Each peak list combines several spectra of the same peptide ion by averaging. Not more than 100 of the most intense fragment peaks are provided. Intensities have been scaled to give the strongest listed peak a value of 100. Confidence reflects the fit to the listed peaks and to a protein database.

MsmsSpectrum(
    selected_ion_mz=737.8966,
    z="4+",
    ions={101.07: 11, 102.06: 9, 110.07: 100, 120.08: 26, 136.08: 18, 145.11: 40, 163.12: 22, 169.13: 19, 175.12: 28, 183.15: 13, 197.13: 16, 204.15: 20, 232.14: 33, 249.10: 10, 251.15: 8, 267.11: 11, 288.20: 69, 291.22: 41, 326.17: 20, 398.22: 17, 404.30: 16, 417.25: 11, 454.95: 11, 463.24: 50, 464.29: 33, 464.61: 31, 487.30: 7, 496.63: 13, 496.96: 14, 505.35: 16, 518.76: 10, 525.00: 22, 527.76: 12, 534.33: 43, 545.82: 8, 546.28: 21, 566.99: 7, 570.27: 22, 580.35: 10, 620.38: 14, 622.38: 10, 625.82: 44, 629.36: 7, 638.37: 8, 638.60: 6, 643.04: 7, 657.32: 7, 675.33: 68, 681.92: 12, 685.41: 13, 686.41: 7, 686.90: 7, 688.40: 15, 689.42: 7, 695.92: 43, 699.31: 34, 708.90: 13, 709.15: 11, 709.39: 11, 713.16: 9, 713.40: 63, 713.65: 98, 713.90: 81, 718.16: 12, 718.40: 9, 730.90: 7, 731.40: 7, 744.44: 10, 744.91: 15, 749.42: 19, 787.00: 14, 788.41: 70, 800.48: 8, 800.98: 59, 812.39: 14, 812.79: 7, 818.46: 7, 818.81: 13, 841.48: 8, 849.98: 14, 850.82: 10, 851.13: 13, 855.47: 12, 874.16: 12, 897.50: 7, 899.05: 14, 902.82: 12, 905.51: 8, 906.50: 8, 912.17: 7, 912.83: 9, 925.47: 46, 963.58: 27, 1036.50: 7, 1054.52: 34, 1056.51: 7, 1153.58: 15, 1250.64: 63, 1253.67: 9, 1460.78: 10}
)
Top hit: [iTRAQ4plex]-SPS[Phospho]GPK[iTRAQ4plex]K[iTRAQ4plex]FFPIPVEHLEEEIR
Confidence in the match: favoured, 80%
Runners-up: [iTRAQ4plex]-S[Phospho]PSGPK[iTRAQ4plex]K[iTRAQ4plex]FFPIPVEHLEEEIR [outside chance, 20%]
The site of the modification is ambiguous.
Source protein: Receptor-type tyrosine-protein phosphatase epsilon (Ptpre, P49446)
Residues: 104-124
Ions assigned for the leading candidate: 102.06 imm. E, 110.07 imm. H, 120.08 imm. F, 145.11 whole tag, 169.13 int PV-CO, 175.12 y1, 197.13 int PV, 204.15 a1, 232.14 b1, 249.10 int EH-H2O, 251.15 int HL, 267.11 int EH, 288.20 y2, 326.17 int PVE, 398.22 b3-H3PO4, 417.25 y3, 463.24 y7++, 518.76 y8-H2O++, 527.76 y8++, 546.28 y4, 566.99 b11+++, 622.38 b8-H3PO4++, 625.82 y10++, 657.32 y5-H2O, 675.33 y5, 695.92 b9-H3PO4++, 713.40 parent-H3PO4++++, 713.65 parent-H3PO4++++ M+1, 713.90 parent-H3PO4++++ M+2, 730.90 y12++, 731.40 y12++ M+1, 744.44 b10-H3PO4++, 744.91 b9++, 788.41 y6, 800.98 b11-H3PO4++, 818.46 y18+++, 841.48 b11-NH3++, 849.98 b11++, 899.05 b13-H3PO4++, 906.50 y20+++, 925.47 y7, 963.58 b14-H3PO4++, 1036.50 y8-H2O, 1054.52 y8, 1153.58 y9, 1250.64 y10, 1460.78 y12

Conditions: Taxonomy: Mus musculus. The spectra were recorded with HCD fragmentation.